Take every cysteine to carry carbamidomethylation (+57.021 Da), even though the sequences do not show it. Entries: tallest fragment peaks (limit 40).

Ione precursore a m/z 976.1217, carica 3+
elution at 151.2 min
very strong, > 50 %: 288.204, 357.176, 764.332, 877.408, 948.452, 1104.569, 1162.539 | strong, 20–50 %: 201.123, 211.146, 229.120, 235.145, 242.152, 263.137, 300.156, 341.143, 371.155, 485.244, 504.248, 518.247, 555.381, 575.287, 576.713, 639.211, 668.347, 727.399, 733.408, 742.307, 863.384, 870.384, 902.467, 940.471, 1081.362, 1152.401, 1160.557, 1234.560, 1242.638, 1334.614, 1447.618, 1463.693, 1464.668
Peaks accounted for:
mz,ion
288.204,y2
518.247,y4
764.332,y6
877.408,y7
948.452,y8
1162.539,y10
1334.614,y12
300.156,b3
357.176,b4
504.248,b5
575.287,b6
1463.693,b16
201.123,DI-CO internal
229.120,DI internal
Call: ADIGFAMGAAGTDTAIETADVALMDDDLR
Match probability: 0.90
Elemental formula: C122H196N32O47S2
Monoisotopic mass: 2925.3372 Da
Error: +2.1 ppm
Share of listed intensity explained: 47%
Cleavages seen: 12 of 28
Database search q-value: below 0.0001
Neutral mass: 2925.343 Da
Order not fixed by the main ion series: A1-I3, M7-I16, T18-A19, D20-V21, M24-D25, L28-R29

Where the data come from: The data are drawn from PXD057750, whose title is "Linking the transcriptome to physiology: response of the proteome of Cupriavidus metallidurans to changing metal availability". The sample material stems from Cupriavidus metallidurans CH34. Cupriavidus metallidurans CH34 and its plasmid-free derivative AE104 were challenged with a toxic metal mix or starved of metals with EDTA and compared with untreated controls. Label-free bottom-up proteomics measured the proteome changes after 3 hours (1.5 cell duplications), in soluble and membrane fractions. Recorded for this sample: medium: Tris-buffered mineral salt medium with sodium gluconate. Proteolysis was carried out with trypsin. Spectra were acquired by HCD fragmentation; the instrument was Orbitrap Exploris 480.